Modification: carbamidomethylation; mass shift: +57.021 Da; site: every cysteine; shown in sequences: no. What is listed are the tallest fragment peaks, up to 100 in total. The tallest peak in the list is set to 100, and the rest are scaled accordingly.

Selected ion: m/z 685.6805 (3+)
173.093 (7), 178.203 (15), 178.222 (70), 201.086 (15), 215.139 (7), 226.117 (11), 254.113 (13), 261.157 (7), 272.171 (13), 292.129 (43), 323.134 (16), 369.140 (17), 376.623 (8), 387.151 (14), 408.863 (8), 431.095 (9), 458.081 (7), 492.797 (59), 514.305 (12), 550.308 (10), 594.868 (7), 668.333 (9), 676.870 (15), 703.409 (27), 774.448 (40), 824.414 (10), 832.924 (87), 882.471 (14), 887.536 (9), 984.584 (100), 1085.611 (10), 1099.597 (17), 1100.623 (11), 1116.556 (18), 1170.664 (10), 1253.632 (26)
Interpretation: SGFVPNTVHSSEEAVK[+114.0429]PR
Match confidence: 0.90
Close rivals: none in contention
Precursor mass error: +0.8 ppm
Matched intensity: 30%
Bond coverage: 6 of 17
From protein: Ras-related protein Rab-39A (RAB39A, Q14964)
Position in protein: 195-212
Species: Homo sapiens
Measured neutral mass: 2054.020 Da
Order taken from the database: S1-F3, P5-V8, S10-V15, P17-R18
What each peak is: 272.171 is y2; 514.305 is y3; 1116.556 is y9; 1253.632 is y10; 832.924 is y14(2+); 882.471 is y15(2+); 292.129 is b3; 668.333 is y11-NH3(2+); 824.414 is y14-NH3(2+)

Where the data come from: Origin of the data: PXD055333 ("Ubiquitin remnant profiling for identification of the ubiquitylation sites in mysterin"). The sample was prepared from Homo sapiens. Cleaved with trypsin. MS2 spectra: HCD, acquired on Orbitrap Fusion Lumos.